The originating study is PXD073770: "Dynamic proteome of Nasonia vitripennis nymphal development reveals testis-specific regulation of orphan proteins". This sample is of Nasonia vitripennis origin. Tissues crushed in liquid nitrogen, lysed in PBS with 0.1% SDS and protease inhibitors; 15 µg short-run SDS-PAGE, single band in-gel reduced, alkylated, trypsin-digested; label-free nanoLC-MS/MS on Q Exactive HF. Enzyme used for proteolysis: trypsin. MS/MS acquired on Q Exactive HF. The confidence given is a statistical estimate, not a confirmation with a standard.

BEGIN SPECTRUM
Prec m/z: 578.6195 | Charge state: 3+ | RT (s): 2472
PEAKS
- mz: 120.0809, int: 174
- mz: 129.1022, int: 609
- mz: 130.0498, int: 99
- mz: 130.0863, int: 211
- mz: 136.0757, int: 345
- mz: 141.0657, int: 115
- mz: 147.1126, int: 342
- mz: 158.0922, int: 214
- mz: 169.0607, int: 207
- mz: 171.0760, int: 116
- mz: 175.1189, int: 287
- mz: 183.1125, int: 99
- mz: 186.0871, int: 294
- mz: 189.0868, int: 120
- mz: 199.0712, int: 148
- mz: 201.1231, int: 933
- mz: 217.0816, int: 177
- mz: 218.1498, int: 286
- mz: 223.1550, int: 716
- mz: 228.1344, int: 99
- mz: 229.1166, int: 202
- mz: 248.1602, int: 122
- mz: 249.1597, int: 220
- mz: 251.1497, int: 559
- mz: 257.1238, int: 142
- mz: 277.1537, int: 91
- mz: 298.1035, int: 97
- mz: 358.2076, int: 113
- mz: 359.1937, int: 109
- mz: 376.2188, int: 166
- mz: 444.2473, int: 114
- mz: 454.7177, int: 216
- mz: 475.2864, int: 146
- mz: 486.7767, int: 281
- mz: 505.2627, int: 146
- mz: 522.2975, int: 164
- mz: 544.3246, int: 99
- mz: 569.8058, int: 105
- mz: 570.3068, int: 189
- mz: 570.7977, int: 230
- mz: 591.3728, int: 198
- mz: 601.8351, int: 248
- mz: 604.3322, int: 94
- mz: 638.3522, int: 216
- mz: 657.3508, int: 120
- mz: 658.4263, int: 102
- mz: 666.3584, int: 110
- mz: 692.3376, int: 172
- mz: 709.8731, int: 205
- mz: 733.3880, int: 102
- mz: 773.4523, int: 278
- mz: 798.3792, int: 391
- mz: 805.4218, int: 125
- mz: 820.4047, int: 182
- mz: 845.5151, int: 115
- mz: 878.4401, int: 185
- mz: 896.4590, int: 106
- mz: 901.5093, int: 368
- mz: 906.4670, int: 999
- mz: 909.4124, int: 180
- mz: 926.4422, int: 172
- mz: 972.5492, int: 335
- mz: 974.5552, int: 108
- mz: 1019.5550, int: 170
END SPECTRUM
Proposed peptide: EGESEDLEADKSIIAK 0.99
Calculated mass: 1732.8367 Da; Explained intensity: 26%; Bond coverage: 8 of 15; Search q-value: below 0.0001; Stretches of unproven order: E1-E3, A9-I14
Identified fragments: 129.1022 = y1-H2O; 130.0863 = y1-NH3; 147.1126 = y1; 169.0607 = b2-H2O; 201.1231 = y2-NH3; 218.1498 = y2; 298.1035 = b3-H2O; 444.2473 = internal-DKSI; 544.3246 = y10^2; 601.8351 = y11^2; 657.3508 = y12-H2O^2; 666.3584 = y12^2; 709.8731 = y13^2; 845.5151 = y8; 974.5552 = y9